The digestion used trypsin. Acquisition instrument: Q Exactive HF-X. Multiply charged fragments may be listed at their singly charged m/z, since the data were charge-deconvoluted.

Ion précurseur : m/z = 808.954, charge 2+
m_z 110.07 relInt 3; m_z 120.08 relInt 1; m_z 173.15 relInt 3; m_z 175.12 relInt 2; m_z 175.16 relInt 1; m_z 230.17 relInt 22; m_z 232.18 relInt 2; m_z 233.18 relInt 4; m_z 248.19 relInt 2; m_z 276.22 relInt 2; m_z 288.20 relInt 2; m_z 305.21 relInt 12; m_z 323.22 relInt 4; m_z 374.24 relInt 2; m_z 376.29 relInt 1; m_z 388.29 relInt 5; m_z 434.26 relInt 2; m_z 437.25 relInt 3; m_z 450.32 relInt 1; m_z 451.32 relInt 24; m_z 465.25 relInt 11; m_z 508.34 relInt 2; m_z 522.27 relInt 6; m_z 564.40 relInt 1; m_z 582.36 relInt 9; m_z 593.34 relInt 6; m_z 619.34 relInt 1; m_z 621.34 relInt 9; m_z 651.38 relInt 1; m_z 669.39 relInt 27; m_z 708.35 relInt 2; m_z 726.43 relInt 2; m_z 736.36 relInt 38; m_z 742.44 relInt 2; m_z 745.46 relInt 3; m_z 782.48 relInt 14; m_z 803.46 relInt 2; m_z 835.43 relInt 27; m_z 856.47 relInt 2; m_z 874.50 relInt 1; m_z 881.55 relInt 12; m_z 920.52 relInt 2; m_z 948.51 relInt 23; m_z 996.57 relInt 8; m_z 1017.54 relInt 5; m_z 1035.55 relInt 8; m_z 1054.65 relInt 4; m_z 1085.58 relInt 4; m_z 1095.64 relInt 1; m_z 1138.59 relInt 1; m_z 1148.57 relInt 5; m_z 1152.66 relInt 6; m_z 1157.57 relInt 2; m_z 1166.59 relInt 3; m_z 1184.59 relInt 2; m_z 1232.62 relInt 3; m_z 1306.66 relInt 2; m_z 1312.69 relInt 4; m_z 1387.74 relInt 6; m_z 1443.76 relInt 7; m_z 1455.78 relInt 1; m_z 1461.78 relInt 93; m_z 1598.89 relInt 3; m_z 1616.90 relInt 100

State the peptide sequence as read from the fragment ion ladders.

Precursor neutral mass is 1615.893 Da (m/z 808.954, charge state 2+).

y series, read from the C-terminus, beginning at water plus a proton (19.018):
y1 451.32: +432.30 = K(+304.21)
y2 582.36: +131.04 = M
y3 669.39: +87.03 = S
y4 782.48: +113.09 = L/I
y5 881.55: +99.07 = V
y6 996.57: +115.02 = D
y7 1095.64: +99.07 = V
y8 1152.66: +57.02 = G
Going from the last y ion to the whole peptide (MH+): 464.24 = C(+57.02) with the terminal +304.21

b ions: N-terminus first, starting mass one proton (1.007):
b1 465.25: +464.24 = C(+57.02) with the terminal +304.21
b2 522.27: +57.02 = G
b3 621.34: +99.07 = V
b4 736.36: +115.02 = D
b5 835.43: +99.07 = V
b6 948.51: +113.08 = L/I
b7 1035.55: +87.04 = S
b8 1166.59: +131.04 = M
MH+ less water exceeds the last b ion by 432.30, corresponding to K(+304.21)

The peptide assignment is (tmtpro)-C(cam)GVDVISMK(tmtpro), for which the calculated mass is 1615.892 Da. The steps do not tell L from I, so the letters chosen there are not shown by the ladders.

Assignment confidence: 99%
Interpreted peaks: 451.32 is y1 | 582.36 is y2 | 669.39 is y3 | 782.48 is y4 | 881.55 is y5 | 996.57 is y6 | 1095.64 is y7 | 1152.66 is y8 | 465.25 is b1 | 522.27 is b2 | 621.34 is b3 | 736.36 is b4 | 835.43 is b5 | 948.51 is b6 | 1035.55 is b7 | 1166.59 is b8 | 651.38 is y3-H2O | 1017.54 is b7-H2O | 1148.57 is b8-H2O | 437.25 is a1 | 593.34 is a3 | 920.52 is a6 | 1138.59 is a8 | 1616.90 is parent | 305.21 is whole tag